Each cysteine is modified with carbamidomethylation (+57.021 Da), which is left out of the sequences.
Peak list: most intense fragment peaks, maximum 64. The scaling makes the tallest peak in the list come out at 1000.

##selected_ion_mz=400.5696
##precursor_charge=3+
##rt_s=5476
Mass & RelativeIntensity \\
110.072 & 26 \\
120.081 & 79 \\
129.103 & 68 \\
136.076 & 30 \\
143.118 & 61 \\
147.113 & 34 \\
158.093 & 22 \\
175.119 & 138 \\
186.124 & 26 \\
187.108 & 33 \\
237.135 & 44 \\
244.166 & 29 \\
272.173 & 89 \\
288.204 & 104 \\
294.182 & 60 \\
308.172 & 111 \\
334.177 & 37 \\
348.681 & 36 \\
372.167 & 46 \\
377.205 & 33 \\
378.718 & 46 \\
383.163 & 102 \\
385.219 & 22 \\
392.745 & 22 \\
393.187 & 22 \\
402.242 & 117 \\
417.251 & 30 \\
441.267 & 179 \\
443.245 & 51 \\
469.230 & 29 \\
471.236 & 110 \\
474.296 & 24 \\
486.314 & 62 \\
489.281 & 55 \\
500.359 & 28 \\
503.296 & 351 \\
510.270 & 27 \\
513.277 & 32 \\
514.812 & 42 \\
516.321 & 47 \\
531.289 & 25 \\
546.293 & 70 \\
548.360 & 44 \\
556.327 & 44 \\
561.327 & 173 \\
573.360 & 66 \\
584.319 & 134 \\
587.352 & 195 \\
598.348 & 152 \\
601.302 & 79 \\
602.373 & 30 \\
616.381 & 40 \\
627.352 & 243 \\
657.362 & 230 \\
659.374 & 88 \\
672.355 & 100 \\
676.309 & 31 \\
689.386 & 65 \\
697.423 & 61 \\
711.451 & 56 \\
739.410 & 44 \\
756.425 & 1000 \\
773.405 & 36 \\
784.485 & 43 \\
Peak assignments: y4 = 503.296; y1 = 175.119; b5 = 584.319; y3 = 402.242; b3 = 308.172; b4 = 471.236; y2 = 288.204; y6-H2O = 711.451; internal HAY = 372.167; b2 = 237.135; a5 = 556.327; y5 = 616.381; imm(Y) = 136.076; imm(H) = 110.072; y1-NH3 = 158.093; y3-NH3 = 385.219
Proposed sequence: VHAYLLTNLR
Posterior probability: 0.99
Modifications: none; Chemical formula: C55H90N16O14; Theoretical neutral mass: 1198.6822 Da; Error: +3.9 ppm; Share of listed intensity explained: 25%; Cleavages seen: 8 of 9; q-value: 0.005; Neutral mass: 1198.687 Da

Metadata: Organisms in this study: Homo sapiens and Toxoplasma gondii RH. The sample: strain: RH AP2XII-1 mAID / AP2XI-2 mAID; material: infected human foreskin fibroblast cells; genotype: AP2XII-1 and AP2XI-2 conditional double knockdown (auxin-inducible degron); treatment: indole-3-acetic acid (AP2 depletion); time: 48 h; medium: DMEM with 10% fetal bovine serum. Proteolysis was carried out with trypsin. Recorded on Q Exactive HF.